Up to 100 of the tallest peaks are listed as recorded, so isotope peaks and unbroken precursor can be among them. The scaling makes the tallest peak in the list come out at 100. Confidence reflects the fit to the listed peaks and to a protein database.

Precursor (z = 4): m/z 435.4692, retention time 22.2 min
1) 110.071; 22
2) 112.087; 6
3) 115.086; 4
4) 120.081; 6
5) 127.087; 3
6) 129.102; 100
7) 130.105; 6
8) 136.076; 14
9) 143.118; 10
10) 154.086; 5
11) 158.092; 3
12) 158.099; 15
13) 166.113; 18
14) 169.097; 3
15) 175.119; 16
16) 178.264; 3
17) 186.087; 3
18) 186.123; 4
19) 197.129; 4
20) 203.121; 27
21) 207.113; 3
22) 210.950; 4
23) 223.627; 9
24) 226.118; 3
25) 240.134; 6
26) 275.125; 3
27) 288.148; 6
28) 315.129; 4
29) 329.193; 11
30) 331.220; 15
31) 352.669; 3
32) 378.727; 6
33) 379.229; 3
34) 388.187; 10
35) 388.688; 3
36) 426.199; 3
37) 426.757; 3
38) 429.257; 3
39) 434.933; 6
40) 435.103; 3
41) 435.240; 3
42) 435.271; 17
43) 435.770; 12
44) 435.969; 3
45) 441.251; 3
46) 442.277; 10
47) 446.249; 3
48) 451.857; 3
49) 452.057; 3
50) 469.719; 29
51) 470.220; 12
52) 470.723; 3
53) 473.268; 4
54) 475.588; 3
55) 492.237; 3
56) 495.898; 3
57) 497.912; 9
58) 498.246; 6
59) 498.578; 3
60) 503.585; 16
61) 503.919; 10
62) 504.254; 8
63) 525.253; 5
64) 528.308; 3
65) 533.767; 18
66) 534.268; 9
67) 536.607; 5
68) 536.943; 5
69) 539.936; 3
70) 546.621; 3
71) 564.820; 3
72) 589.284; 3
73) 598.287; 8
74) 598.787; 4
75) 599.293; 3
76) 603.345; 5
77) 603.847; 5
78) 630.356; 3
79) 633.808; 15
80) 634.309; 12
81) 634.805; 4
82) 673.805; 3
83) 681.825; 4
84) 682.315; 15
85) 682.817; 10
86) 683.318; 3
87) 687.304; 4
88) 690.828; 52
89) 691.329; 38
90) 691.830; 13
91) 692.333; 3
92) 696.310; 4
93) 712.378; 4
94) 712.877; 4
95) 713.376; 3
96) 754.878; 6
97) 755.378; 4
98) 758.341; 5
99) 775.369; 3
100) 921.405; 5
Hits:
1. MVKNAEKYAEEDRR: 99%
Elemental formula: C72H119N23O25S
Precursor mass error: +0.5 ppm
Matched intensity: 57%
Protein: Stress-70 protein, mitochondrial (HSPA9, P38646)
Organism: Homo sapiens
Measured neutral mass: 1737.848 Da
Matched peaks:
* 690.828 = y11 2+
* 691.329 = y11 2+ iso1
* 469.719 = y7 2+
* 203.121 = a2
* 166.113 = y2 2+
* 533.767 = y8 2+
* 503.585 = y12 3+
* 175.119 = y1
* 682.315 = y11-NH3 2+
* 331.220 = y2
* 633.808 = y10 2+
* 136.076 = Y immonium
* 691.830 = y11 2+ iso2
* 470.220 = y7 2+ iso1
* 634.309 = y10 2+ iso1
* 682.817 = y11-NH3 2+ iso1
* 388.187 = y6 2+
* 503.919 = y12 3+ iso1
* 223.627 = y3 2+
* 534.268 = y8 2+ iso1
* 598.287 = y9 2+
* 504.254 = y12 3+ iso2
* 112.087 = R-NH3 immonium
* 754.878 = y12 2+
* 288.148 = y4 2+
* 536.607 = y13 3+
* 536.943 = y13 3+ iso1
* 758.341 = y6-NH3
* 525.253 = y8-NH3 2+
* 921.405 = y7-NH3
* 696.310 = b12-NH3 2+
* 634.805 = y10 2+ iso2
* 687.304 = y5-NH3
* 755.378 = y12 2+ iso1
* 315.129 = int(NAE)
* 598.787 = y9 2+ iso1
* 681.825 = y11-H2O 2+
* 470.723 = y7 2+ iso2
* 388.688 = y6 2+ iso1
* 692.333 = y11 2+ iso3
* 186.087 = int(NA)
* 683.318 = y11-NH3 2+ iso2
* 446.249 = y3
* 158.092 = y1-NH3
* 589.284 = y9-H2O 2+
* 599.293 = y9 2+ iso2
* 352.669 = y5 2+
* 775.369 = y6

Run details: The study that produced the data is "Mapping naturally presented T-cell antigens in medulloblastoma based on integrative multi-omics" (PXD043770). The sample analysed here came from Homo sapiens. Prep note: protease digestion skipped. Spectra were recorded on Orbitrap Fusion Lumos using HCD fragmentation.